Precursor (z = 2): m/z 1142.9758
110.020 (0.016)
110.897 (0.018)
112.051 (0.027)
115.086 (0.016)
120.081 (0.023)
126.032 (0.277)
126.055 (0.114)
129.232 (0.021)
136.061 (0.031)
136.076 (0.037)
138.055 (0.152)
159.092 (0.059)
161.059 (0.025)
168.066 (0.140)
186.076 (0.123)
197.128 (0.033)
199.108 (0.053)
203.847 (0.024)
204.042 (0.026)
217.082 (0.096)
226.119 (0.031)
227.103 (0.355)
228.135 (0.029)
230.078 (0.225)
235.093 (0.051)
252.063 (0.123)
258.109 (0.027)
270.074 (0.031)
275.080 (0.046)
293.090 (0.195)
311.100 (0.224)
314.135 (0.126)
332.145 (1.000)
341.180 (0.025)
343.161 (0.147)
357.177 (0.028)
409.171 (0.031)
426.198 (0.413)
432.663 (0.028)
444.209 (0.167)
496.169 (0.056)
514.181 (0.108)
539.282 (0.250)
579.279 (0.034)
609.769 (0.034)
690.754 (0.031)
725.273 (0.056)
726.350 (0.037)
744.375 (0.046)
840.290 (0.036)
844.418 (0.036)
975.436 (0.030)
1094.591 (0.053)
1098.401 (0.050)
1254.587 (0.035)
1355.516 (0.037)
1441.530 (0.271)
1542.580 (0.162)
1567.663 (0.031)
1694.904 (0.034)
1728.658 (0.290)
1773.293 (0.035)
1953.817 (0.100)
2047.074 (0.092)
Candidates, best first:
#1 DNLTLWTSEQEQDNQEPES + a sodium ion in place of a proton (+21.982 Da) (site open) (90%)
Protein match: 14-3-3 domain-containing protein (A0A913XFX7)
Precursor neutral mass: 2283.937 Da
Peaks accounted for: [(332.145, "y3"), (426.198, "b4-H2O"), (227.103, "int(PE)"), (1728.658, "y14"), (1441.530, "y12"), (539.282, "b5-H2O"), (230.078, "b2"), (444.209, "b4"), (1542.580, "y13"), (343.161, "b3"), (314.135, "y3-H2O"), (1953.817, "b16"), (217.082, "y2-H2O"), (159.092, "imm. W"), (725.273, "y6"), (199.108, "int(PE-CO)"), (235.093, "y2"), (726.350, "b6-NH3"), (844.418, "b7"), (840.290, "y7"), (228.135, "int(NL)"), (258.109, "int(EQ)")]

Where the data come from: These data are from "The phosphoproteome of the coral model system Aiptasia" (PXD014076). The sample derives from Exaiptasia diaphana. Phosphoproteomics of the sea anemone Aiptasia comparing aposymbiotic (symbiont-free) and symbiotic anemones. The sample: material: whole anemones; extract: TiO2 phosphopeptide enrichment after high pH fractionation. Proteins were subjected to digestion with trypsin. Note that fragments of known charge are reported as if singly charged.